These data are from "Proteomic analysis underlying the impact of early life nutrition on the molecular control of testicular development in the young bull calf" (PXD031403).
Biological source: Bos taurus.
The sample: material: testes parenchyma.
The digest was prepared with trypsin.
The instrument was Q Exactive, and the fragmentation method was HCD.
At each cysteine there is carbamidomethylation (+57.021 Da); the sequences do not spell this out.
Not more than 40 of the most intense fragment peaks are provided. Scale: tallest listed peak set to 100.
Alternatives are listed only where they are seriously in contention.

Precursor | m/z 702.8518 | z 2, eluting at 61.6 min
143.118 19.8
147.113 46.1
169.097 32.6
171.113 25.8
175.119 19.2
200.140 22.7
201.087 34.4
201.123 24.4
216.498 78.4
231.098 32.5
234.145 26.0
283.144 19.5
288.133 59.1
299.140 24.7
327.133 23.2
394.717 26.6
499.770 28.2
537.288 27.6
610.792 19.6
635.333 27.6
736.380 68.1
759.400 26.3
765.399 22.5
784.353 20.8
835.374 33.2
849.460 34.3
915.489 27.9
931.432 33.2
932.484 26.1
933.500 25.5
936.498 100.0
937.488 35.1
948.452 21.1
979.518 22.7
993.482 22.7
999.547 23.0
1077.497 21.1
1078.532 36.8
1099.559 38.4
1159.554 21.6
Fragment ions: 147.113 [y1+], 234.145 [y2+], 635.333 [y6+], 736.380 [y7+], 849.460 [y8+], 936.498 [y9+], 1099.559 [y10+], 288.133 [b3-H2O+]
Candidate: ASFYSLTSSNISK - near certain
Mods: none | Calculated mass: 1403.6933 Da | Precursor mass error: -3.0 ppm | Share of listed intensity explained: 31% | Bonds covered: 7 of 12 | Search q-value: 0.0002